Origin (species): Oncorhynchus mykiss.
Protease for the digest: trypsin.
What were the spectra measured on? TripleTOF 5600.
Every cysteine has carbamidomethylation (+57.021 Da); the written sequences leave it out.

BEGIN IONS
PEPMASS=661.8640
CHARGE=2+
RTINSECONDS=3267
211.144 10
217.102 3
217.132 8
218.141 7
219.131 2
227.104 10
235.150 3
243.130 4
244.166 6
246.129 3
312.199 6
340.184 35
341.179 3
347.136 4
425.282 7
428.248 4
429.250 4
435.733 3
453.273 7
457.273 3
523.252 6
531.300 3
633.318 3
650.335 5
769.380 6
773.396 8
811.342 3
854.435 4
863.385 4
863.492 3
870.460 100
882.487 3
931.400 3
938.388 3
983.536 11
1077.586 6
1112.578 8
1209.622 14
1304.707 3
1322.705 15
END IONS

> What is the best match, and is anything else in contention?
#1 LPEIPIHNFSR (99%)

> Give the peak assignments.
y4: 523.252
y6: 773.396
y7: 870.460
y7^2: 435.733
y8: 983.536
y9: 1112.578
y10: 1209.622
b2: 211.144
b3: 340.184
b4: 453.273
b9^2: 531.300
p: 1322.705
int. EI: 243.130